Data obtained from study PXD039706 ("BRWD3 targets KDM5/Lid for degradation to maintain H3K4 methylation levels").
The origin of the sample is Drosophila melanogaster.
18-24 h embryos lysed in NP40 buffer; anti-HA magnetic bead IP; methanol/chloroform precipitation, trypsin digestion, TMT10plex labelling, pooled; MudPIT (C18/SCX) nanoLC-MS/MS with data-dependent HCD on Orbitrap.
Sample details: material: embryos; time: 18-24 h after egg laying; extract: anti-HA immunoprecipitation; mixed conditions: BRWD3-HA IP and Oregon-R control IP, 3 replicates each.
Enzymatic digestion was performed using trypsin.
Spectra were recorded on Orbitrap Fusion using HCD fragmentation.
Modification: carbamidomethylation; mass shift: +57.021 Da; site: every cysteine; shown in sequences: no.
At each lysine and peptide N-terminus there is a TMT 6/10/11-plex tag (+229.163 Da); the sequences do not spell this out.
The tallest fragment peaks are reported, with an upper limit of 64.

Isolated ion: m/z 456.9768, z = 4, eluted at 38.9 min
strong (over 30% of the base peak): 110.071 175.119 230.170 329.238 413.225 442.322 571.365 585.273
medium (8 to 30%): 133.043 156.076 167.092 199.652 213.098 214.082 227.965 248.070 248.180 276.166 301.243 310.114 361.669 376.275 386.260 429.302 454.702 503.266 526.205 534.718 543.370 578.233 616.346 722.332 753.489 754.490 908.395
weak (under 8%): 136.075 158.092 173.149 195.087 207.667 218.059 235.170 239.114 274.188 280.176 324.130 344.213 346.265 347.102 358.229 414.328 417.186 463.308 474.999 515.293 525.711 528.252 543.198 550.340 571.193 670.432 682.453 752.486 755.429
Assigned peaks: 175.119 = y1 | 276.166 = y2 | 413.225 = y3 | 528.252 = y4 | 585.273 = y5 | 722.332 = y6 | 361.669 = y6(2+) | 908.395 = y8 | 454.702 = y8(2+) | 534.718 = y9(2+) | 578.233 = y10(2+) | 329.238 = b1 | 442.322 = b2 | 571.365 = b3 | 670.432 = b4 | 158.092 = y1-NH3 | 417.186 = y7-H2O(2+) | 525.711 = y9-H2O(2+) | 526.205 = y9-NH3(2+) | 301.243 = a1 | 414.328 = a2 | 543.370 = a3 | 167.092 = int HG-CO | 195.087 = int HG | 218.059 = int CG | 239.114 = int HT | 248.070 = int SC | 310.114 = int HGD | 324.130 = int GEH | 347.102 = int CGE | 110.071 = imm(H) | 133.043 = imm(C(cam)) | 230.170 = cleaved tag
Proposed peptide: VIEVSCGEHGDHTR (0.99)
Elemental formula: C72[13C]4H122N23[15N]O26S
Explained intensity: 76%
Cleavages seen: 12 of 13
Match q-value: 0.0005